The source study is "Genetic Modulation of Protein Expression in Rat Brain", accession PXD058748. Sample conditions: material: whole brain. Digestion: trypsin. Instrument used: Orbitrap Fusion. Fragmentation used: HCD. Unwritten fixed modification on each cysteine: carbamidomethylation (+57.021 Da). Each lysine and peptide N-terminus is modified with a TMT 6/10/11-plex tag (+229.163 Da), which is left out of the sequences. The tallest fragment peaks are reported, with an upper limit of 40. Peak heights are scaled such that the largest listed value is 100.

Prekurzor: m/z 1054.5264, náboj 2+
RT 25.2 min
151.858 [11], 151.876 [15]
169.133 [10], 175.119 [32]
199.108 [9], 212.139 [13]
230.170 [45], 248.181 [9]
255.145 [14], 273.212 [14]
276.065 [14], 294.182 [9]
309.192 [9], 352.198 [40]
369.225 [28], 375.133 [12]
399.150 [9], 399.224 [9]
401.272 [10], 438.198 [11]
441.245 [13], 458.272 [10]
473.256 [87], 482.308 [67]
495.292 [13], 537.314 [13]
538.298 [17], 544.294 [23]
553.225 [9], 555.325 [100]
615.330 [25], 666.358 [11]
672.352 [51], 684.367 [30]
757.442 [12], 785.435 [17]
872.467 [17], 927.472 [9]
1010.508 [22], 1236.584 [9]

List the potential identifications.
AGDAAGISPGPGEDEPPVSR
Conf.: 99%
Lower-ranked matches: -

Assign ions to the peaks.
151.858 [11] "none", 151.876 [15] "none"
169.133 [10] "none", 175.119 [32] "y1"
199.108 [9] "none", 212.139 [13] "none"
230.170 [45] "intact tag", 248.181 [9] "none"
255.145 [14] "none", 273.212 [14] "a1"
276.065 [14] "none", 294.182 [9] "internal PPV"
309.192 [9] "none", 352.198 [40] "none"
369.225 [28] "none", 375.133 [12] "none"
399.150 [9] "internal PGED", 399.224 [9] "none"
401.272 [10] "none", 438.198 [11] "internal PGPGE"
441.245 [13] "y4-NH3", 458.272 [10] "y4"
473.256 [87] "b3", 482.308 [67] "none"
495.292 [13] "none", 537.314 [13] "y5-H2O"
538.298 [17] "y5-NH3", 544.294 [23] "b4"
553.225 [9] "internal PGPGED", 555.325 [100] "y5"
615.330 [25] "b5", 666.358 [11] "y6-H2O"
672.352 [51] "b6", 684.367 [30] "y6"
757.442 [12] "a7", 785.435 [17] "b7"
872.467 [17] "b8", 927.472 [9] "none"
1010.508 [22] "none", 1236.584 [9] "y12"